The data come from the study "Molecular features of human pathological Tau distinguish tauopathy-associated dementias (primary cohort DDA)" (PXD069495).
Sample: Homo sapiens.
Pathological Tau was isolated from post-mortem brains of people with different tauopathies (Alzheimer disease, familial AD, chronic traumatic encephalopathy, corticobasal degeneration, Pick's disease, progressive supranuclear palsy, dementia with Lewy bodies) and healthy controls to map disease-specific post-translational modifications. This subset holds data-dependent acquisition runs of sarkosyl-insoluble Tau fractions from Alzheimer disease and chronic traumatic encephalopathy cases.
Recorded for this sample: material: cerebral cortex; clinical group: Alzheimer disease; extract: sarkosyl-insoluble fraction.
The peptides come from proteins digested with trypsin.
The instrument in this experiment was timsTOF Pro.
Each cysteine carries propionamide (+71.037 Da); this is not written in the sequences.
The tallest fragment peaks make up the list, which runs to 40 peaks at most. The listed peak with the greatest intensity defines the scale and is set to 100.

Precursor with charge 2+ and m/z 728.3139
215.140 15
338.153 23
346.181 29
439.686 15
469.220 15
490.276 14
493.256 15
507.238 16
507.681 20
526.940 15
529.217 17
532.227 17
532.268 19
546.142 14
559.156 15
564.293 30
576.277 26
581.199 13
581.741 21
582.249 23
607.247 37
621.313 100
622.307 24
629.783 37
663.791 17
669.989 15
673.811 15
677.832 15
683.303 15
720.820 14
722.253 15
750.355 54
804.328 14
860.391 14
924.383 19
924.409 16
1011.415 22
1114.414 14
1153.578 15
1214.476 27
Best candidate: ELSDSCEGAFGGGR (high, 99%)
Modifications: only the fixed ones; Monoisotopic mass: 1454.6096 Da; Backbone bonds with an ion: 9 of 13; Species: Homo sapiens; Observed mass: 1454.613 Da
Ion assignments:
215.140 15 a2
338.153 23 ?
346.181 29 y4
439.686 15 ?
469.220 15 ?
490.276 14 ?
493.256 15 y5
507.238 16 ?
507.681 20 ?
526.940 15 ?
529.217 17 ?
532.227 17 b5
532.268 19 ?
546.142 14 ?
559.156 15 ?
564.293 30 y6
576.277 26 ?
581.199 13 ?
581.741 21 ?
582.249 23 ?
607.247 37 y12++
621.313 100 y7
622.307 24 ?
629.783 37 ?
663.791 17 y13++
669.989 15 ?
673.811 15 ?
677.832 15 ?
683.303 15 ?
720.820 14 ?
722.253 15 ?
750.355 54 y8
804.328 14 ?
860.391 14 ?
924.383 19 ?
924.409 16 y9
1011.415 22 y10
1114.414 14 ?
1153.578 15 ?
1214.476 27 ?